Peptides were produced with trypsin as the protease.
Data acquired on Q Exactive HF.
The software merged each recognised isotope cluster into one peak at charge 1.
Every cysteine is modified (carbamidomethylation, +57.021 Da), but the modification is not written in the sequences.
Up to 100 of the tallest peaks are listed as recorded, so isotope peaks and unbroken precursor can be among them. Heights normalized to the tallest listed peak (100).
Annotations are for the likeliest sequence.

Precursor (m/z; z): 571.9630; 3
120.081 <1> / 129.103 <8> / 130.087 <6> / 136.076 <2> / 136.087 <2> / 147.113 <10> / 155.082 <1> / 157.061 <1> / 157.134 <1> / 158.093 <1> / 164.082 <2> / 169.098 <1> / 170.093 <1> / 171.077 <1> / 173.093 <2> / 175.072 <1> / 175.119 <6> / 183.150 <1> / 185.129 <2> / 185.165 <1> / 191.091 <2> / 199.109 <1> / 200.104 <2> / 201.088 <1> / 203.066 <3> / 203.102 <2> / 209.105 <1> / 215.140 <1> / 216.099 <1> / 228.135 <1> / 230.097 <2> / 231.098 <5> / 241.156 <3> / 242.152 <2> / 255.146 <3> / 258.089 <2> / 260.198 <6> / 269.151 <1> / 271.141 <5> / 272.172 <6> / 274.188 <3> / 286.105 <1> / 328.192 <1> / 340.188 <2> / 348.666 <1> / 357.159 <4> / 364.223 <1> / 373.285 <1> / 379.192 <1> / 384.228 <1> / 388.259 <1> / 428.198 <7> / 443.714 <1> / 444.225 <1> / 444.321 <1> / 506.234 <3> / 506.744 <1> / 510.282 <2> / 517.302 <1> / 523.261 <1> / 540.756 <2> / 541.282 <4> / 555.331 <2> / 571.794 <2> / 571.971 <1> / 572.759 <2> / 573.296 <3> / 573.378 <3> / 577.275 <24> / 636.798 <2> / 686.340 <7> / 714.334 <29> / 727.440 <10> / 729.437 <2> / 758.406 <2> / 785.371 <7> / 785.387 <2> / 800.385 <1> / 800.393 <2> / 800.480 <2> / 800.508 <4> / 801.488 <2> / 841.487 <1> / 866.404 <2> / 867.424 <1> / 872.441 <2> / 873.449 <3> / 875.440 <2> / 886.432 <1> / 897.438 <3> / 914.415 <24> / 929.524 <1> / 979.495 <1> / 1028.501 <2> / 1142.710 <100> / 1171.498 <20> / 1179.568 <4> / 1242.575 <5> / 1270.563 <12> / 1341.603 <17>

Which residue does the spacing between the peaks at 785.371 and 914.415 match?
The distance between the peaks is 129.044, which fits the residue mass of glutamate (E), 129.043.

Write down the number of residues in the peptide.
15 amino acid residues.

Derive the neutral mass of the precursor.
M = (m/z − 1.00728) × 3 = 1712.867 Da.

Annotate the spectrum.
y1-18 129.10
y1-17 130.09
Imm-Y 136.08
y1 147.11
y2 260.20
b6-18^2 348.67
int(PCV) 357.16
y3 373.29
int(PCVA) 428.20
y4 444.32
b9^2 506.23
int(PCVAI) 541.28
b5 577.28
a6 686.34
b6 714.33
b7 785.37
y7 800.48
b8 914.42
y8 929.52
b10 1171.50
a11 1242.58
b11 1270.56
b12 1341.60

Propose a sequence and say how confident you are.
RAAYDHAEPCVAIIK
Est. probability: 0.99
Also possible: none